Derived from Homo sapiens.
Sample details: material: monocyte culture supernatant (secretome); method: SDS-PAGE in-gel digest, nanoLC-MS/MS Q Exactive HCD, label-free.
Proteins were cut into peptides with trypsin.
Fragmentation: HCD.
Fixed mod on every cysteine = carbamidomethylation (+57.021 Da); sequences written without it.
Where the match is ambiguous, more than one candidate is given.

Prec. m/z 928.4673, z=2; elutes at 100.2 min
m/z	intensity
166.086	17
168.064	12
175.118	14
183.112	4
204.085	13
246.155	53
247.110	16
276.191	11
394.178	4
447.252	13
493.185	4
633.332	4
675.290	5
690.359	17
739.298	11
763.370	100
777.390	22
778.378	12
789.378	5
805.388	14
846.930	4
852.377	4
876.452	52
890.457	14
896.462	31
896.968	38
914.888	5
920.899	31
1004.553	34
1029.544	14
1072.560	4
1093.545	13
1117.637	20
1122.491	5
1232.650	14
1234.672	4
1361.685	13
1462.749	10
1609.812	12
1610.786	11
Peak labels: 175.118: y1, 183.112: b2-CH4SO, 246.155: y2, 247.110: b2, 394.178: b3, 675.290: b6-CH4SO, 739.298: b6, 763.370: y7, 852.377: b7, 876.452: y8, 896.462: precursor-CH4SO(2+), 896.968: precursor-CH4SO(2+) isotope, 1004.553: y9, 1093.545: b9, 1117.637: y10, 1232.650: y11, 1361.685: y12, 1462.749: y13, 1609.812: y14, 1610.786: b14
Best match: VM(ox)FTEDLKLPASFDAR
P(correct): 99%
Intensity explained: 67%
Cleavages seen: 10 of 15
Precursor neutral mass: 1854.920 Da